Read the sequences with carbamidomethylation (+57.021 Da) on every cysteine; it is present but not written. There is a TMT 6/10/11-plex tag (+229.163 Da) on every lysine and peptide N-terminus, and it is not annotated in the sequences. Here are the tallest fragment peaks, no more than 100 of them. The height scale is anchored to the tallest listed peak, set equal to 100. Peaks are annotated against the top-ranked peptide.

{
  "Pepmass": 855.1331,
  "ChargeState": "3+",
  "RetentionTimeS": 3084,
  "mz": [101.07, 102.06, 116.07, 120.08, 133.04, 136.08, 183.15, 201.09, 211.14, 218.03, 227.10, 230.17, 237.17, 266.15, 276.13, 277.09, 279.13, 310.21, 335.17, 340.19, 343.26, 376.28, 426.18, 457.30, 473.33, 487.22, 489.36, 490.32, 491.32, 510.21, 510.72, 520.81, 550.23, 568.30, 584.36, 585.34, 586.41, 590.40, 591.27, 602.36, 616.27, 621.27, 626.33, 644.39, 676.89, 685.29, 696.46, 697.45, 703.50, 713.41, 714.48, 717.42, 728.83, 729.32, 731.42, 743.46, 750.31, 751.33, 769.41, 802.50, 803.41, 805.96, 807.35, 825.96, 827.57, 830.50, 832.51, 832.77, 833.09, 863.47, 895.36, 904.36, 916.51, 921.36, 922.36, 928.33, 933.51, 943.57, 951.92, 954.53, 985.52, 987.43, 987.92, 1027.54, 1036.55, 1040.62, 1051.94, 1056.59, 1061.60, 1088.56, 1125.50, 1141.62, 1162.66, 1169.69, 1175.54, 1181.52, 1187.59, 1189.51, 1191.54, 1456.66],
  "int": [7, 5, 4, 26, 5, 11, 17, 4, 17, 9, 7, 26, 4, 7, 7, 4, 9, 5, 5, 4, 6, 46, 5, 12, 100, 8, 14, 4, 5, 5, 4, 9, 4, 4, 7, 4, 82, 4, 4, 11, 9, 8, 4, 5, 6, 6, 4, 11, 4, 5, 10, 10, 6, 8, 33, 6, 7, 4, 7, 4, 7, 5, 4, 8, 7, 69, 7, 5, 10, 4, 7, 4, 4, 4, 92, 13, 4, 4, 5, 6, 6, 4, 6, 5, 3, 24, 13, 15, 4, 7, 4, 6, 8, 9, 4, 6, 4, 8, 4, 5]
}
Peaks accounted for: y1 = 376.28, y2 = 489.36, y3 = 586.41, y4 = 714.48, b2 = 457.30, b4 = 717.42, b5 = 830.50, b7 = 1056.59, b8 = 1169.69, y4-H2O = 696.46, y4-NH3 = 697.45, a5 = 802.50, int. LPE = 340.19, int. PELM[Oxidation] = 487.22, int. PELM[Oxidation]E = 616.27, Imm-Q = 101.07, Imm-E = 102.06, Imm-C(cam) = 133.04, Imm-Y = 136.08, intact tag = 230.17
Candidate sequences:
#1 VQPYLPELM[Oxidation]ECMLQPLK, 0.60
#2 VQPYLPELMECM[Oxidation]LQPLK, 0.35
These differ only in where the modification sits.

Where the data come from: Sample species: Rattus norvegicus. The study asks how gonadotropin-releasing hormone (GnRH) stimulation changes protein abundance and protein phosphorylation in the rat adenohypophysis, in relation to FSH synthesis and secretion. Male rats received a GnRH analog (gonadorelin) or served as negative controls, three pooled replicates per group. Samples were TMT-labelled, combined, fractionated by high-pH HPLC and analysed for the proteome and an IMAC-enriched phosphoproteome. Enzymatic digestion was performed using trypsin. The mass spectrometer used was Q Exactive HF, with HCD as the fragmentation method.